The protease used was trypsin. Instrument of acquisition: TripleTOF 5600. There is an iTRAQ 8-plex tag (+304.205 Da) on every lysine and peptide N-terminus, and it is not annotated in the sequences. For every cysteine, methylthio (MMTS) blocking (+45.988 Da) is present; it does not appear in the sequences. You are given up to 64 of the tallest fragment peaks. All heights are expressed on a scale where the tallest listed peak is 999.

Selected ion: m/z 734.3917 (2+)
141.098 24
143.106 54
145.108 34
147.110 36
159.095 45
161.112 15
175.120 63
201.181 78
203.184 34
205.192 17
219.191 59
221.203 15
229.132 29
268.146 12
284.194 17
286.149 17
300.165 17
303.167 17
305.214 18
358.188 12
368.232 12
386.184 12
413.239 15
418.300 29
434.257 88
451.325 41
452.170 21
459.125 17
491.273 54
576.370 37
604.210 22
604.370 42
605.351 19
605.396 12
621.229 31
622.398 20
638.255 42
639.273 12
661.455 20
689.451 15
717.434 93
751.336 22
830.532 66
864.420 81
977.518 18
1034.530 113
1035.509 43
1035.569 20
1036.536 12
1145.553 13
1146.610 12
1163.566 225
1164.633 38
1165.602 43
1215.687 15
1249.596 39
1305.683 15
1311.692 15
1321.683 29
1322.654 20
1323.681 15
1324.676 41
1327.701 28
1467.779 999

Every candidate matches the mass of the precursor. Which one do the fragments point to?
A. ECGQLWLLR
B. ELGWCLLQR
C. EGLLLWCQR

Chosen: C (EGLLLWCQR).

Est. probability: 0.99
Peak labels: {"175.120": "y1", "452.170": "y3", "638.255": "y4", "751.336": "y5", "864.420": "y6", "977.518": "y7", "1034.530": "y8", "434.257": "b1", "491.273": "b2", "604.370": "b3", "717.434": "b4", "830.532": "b5", "1165.602": "b7", "286.149": "y2-NH3", "621.229": "y4-NH3", "576.370": "a3", "689.451": "a4", "1467.779": "prec", "305.214": "cleaved tag"}